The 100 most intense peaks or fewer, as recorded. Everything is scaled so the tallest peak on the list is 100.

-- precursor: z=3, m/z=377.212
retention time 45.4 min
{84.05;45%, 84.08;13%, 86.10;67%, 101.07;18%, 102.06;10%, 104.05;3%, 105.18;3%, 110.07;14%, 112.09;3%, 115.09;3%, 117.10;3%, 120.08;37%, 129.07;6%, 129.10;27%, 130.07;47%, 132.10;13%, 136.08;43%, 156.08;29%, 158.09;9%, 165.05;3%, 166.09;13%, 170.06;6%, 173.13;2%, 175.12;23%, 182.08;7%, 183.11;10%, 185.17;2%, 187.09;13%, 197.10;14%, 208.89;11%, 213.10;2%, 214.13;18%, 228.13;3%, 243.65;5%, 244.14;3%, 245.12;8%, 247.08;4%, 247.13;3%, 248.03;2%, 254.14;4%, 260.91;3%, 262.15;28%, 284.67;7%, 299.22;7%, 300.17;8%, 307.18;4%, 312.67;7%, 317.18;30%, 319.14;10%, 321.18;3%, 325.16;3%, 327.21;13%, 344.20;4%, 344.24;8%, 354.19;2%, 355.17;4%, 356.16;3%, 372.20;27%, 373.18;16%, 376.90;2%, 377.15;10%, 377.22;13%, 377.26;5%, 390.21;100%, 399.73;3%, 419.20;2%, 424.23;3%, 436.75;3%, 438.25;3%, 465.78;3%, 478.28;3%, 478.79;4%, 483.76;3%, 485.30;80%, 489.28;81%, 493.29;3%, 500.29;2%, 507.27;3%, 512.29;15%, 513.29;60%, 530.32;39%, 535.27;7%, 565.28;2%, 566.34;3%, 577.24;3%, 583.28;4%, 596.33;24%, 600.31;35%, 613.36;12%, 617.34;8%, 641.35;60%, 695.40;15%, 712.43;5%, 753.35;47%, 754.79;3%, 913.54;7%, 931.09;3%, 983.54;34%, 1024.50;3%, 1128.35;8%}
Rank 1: GRLWQVQSR, 99%
Explained intensity: 52%
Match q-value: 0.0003
Protein: Serine/threonine-protein kinase Kist (UHMK1, Q8TAS1)
Location: 20-28
Species: Homo sapiens
Fragment matches: 175.12 (y1 +R); 262.15 (y2 +S); 390.21 (y3 +Q); 489.28 (y4 +V); 617.34 (y5 +Q); 214.13 (b2 +GR); 327.21 (b3 +L); 513.29 (b4 +W); 641.35 (b5 +Q); 321.18 (b5++); 158.09 (y1-NH3); 244.14 (y2-H2O); 245.12 (y2-NH3); 372.20 (y3-H2O); 373.18 (y3-NH3); 600.31 (y5-NH3); 300.17 (y5-H2O++); 197.10 (b2-NH3); 312.67 (b5-NH3++); 299.22 (a3); 485.30 (a4); 613.36 (a5); 228.13 (internal QV); 84.05 (immonium Q-NH3); 86.10 (immonium L/I); 101.07 (immonium Q); 112.09 (immonium R-NH3)

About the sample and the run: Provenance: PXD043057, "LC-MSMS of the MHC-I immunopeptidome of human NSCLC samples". Sampled organism(s): Homo sapiens. Experimental condition: material: lung tumor tissue; clinical group: non-small cell lung carcinoma; extract: MHC class I immunoprecipitation (W6/32), eluted peptides. Take into account that no protease digestion was applied to these peptides. Tandem mass spectra were obtained on orbitrap.